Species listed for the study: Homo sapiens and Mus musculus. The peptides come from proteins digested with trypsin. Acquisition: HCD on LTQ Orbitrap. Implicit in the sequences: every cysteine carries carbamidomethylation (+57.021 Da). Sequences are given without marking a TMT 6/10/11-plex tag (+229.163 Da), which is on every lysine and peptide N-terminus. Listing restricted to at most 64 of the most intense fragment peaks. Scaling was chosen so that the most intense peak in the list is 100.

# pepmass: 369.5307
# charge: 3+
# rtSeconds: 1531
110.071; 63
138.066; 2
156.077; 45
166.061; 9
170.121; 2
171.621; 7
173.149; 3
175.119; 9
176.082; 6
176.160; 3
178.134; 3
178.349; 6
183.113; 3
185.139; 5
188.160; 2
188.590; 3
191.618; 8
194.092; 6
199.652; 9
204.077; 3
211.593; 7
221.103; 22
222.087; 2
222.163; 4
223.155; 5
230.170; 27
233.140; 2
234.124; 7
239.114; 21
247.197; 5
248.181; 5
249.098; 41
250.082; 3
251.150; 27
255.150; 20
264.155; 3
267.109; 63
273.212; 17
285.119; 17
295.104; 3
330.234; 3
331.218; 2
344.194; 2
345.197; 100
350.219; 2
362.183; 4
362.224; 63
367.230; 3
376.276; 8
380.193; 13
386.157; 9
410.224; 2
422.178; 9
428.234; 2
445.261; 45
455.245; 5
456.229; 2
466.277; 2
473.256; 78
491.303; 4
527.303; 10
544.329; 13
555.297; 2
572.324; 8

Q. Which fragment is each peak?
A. 110.071 is imm H, 138.066 is y1-H2O, 156.077 is y1, 211.593 is y3^2, 223.155 is int. LH-CO, 230.170 is cleaved tag, 251.150 is int. LH, 267.109 is y2-H2O, 285.119 is y2, 345.197 is b1, 350.219 is int. VLH, 362.183 is int. LHE-H2O, 380.193 is int. LHE, 422.178 is y3, 445.261 is a2, 455.245 is b2-H2O, 456.229 is b2-NH3, 473.256 is b2, 544.329 is a3, 555.297 is b3-NH3, 572.324 is b3

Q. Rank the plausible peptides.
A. DQVLHEH, probability 0.95

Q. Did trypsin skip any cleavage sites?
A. No site was missed.

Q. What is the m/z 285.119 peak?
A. The peak at m/z 285.119 is the ion y2, which here means the last 2 residues (EH), charge 1+.